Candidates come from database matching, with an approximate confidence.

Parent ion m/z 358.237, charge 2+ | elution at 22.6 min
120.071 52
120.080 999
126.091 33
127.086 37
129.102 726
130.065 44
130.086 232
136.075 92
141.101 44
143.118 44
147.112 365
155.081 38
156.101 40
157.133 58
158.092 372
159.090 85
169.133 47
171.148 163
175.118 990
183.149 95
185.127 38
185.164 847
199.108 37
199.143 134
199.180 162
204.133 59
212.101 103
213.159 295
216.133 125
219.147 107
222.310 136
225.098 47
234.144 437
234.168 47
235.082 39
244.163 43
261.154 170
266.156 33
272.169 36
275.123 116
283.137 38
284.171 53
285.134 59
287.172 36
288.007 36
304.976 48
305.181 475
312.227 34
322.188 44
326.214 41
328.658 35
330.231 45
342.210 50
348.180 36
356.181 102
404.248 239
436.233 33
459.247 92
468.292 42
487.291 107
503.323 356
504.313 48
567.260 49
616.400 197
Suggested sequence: VLVVASK
Certainty: 0.99
Other possibilities: none in contention
Modified residues: none | Chemical formula: C33H62N8O9 | Monoisotopic mass: 714.4640 Da | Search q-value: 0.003 | Source protein: Huntingtin-interacting protein 1 (Hip1, Q8VD75)
Peak assignments:
m/z 185.164: a2
m/z 129.102: y1-H2O
m/z 305.181: y3
m/z 234.144: y2
m/z 147.112: y1
m/z 213.159: b2
m/z 404.248: y4
m/z 130.086: y1-NH3
m/z 616.400: y6
m/z 216.133: y2-H2O
m/z 287.172: y3-H2O
m/z 312.227: b3

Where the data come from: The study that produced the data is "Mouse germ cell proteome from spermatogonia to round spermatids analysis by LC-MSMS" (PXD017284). Taxon: Mus musculus. Proteins were digested with trypsin. The fragmentation method was HCD, and the measurements were made on Q Exactive HF.